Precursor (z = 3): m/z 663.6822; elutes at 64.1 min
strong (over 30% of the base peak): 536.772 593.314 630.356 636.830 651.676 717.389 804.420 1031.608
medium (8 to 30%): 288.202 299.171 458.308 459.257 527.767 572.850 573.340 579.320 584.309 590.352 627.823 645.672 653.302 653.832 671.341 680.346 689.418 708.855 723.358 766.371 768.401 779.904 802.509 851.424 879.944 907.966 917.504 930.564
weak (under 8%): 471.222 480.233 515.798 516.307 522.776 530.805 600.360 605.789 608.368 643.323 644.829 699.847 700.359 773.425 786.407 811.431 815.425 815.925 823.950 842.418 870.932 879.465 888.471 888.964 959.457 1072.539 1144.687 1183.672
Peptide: GGVETSNRGTILSSGDGILR
Posterior probability: 99%
PTMs: none | Monoisotopic mass: 1988.0287 Da | Error: -2.0 ppm | Bond coverage: 12 of 19 | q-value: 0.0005 | Stretches of unproven order: G1-V3, S6-T10, G17-I18
Explained peaks: 288.20 y2, 458.31 y4, 459.26 y9^2, 471.22 b10-H2O^2, 480.23 b10^2, 515.80 y10^2, 527.77 b11-H2O^2, 536.77 b11^2, 573.34 y5, 584.31 b12-H2O^2, 593.31 b12^2, 627.82 b13-H2O^2, 630.36 y6, 636.83 b13^2, 671.34 b14-H2O^2, 680.35 b14^2, 699.85 b15-H2O^2, 700.36 y7-NH3, 708.86 b15^2, 717.39 y7, 766.37 b16^2, 773.43 y15^2, 786.41 y8-H2O, 804.42 y8, 815.43 y16-NH3^2, 815.93 y16-NH3^2 isotope, 823.95 y16^2, 842.42 b18-H2O^2, 851.42 b18^2, 879.47 y17-H2O^2, 879.94 y17-NH3^2, 888.47 y17^2, 907.97 b19^2, 917.50 y9, 959.46 b10, 1072.54 b11

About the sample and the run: The study develops a proteomic stable isotope probing method that identifies and quantifies 15N incorporation into thousands of proteins from microbial community samples. It was validated with acid mine drainage biofilm standards of known 15N enrichment and then used to follow 15N flow from established into regrowing biofilms over time. These runs are repeat injections of one dynamic SIP sample at the first time point. Enzyme used for proteolysis: trypsin. The mass spectrometer used was LTQ Orbitrap Velos, with CID as the fragmentation method.